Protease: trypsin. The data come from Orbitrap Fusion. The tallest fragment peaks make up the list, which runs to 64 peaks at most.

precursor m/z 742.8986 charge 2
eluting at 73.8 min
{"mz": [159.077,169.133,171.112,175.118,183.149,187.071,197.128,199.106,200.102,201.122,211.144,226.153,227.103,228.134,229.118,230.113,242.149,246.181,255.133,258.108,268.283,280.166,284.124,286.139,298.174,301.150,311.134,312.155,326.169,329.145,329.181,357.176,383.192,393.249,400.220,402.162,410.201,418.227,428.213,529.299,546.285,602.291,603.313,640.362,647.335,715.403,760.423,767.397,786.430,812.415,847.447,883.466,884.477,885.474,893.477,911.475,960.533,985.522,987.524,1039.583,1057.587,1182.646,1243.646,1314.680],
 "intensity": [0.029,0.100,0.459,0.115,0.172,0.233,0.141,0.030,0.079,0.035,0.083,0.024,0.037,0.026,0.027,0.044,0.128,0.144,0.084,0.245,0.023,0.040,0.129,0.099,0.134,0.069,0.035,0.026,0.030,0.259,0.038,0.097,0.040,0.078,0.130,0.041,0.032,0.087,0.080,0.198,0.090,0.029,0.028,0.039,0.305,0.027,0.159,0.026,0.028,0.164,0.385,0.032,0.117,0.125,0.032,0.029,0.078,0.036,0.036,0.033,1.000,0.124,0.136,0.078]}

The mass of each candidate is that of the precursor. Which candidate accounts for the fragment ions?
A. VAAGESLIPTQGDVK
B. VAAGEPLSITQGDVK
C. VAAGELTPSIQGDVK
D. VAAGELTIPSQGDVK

The answer is B. Matched b and y ions per candidate: 11 for A, 14 for B, 10 for C and 10 for D.

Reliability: firm, 99%
Peak identities: int. GE-CO (159.08), b2 (171.11), int. PL-CO (183.15), int. GE (187.07), int. EP-CO (199.11), int. AAG (200.10), int. LS (201.12), int. PL (211.14), int. EP (227.10), int. TQ (230.11), b3 (242.15), y2 (246.18), int. AGE (258.11), int. PLS-H2O (280.17), int. GEP (284.12), int. PLS (298.17), int. AAGE (329.15), y4-H2O (400.22), int. TQGD (402.16), b5-H2O (410.20), y4 (418.23), b5 (428.21), y10++ (529.30), y5 (546.29), int. PLSITQ (640.36), y6 (647.34), y7 (760.42), y8 (847.45), y9 (960.53), y10-H2O (1039.58), y10 (1057.59), y12 (1243.65), y13 (1314.68)